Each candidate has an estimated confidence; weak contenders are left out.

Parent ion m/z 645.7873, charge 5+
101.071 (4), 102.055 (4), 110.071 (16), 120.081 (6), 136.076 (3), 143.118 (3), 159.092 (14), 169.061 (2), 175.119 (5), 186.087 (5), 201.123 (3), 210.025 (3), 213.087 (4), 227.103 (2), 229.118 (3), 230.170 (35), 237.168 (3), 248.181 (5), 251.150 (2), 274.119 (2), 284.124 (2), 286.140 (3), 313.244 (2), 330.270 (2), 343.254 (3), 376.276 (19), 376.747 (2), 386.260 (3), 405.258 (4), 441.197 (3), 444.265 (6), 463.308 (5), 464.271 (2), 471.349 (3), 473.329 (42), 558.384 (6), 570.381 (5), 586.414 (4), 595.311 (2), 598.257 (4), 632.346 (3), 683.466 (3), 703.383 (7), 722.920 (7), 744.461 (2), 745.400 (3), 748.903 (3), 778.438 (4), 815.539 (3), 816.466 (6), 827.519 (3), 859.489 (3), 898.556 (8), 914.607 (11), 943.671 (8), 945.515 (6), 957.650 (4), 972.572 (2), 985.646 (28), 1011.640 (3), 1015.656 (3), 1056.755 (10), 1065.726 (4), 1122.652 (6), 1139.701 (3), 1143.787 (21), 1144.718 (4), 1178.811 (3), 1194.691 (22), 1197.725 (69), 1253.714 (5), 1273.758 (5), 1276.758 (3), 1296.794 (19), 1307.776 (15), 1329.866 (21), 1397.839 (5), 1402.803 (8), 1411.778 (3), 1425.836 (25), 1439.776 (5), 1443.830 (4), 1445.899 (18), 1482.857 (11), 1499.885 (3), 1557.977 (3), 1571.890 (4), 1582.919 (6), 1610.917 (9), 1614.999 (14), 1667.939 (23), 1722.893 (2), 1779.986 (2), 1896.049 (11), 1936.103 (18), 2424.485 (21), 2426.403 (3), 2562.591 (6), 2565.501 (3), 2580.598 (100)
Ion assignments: 376.276: y_1 | 473.329: y_2 | 237.168: y_2^2 | 586.414: y_3 | 943.671: y_4 | 1056.755: y_5 | 1143.787: y_6 | 1329.866: y_7 | 1557.977: y_9 | 1614.999: y_10 | 444.265: b_2 | 914.607: b_4 | 985.646: b_5 | 1197.725: b_7 | 1296.794: b_8 | 1425.836: b_9 | 1482.857: b_10 | 1610.917: b_11 | 1667.939: b_12 | 1896.049: b_14 | 957.650: a_5 | 1397.839: a_9 | 1582.919: a_11 | 186.087: int GQ | 201.123: int SL | 213.087: int PD | 229.118: int DI | 274.119: int WS | 284.124: int APD | 286.140: int VEG | 441.197: int PDVE | 471.349: int IK[TMT6plex] | 558.384: int SLK[TMT6plex] | 744.461: int WSLK[TMT6plex] | 101.071: imm(Q) | 102.055: imm(E) | 159.092: imm(W) | 230.170: whole tag
Peptide: [TMT6plex]-VDIK[TMT6plex]APDVEGQGLDWSLK[TMT6plex]IPK[TMT6plex]
Certainty: high, 99%
Monoisotopic mass: 3223.8992 Da
Precursor mass error: +0.3 ppm
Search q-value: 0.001
Source protein: Neuroblast differentiation-associated protein AHNAK (AHNAK, Q09666)
Residues: 1108-1128
Neutral mass: 3223.900 Da

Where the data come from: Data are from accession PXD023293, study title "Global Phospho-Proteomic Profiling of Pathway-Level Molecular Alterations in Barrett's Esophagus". Taxon: Homo sapiens. Recorded for this sample: material: esophageal biopsy; multiplexed: Barrett's esophagus, paired adjacent normal and non-Barrett's control biopsies. The proteins had been digested by trypsin. Tandem mass spectra were obtained on Q Exactive HF-X. Processing: isotope clusters collapsed and converted to charge 1; other peaks left as measured.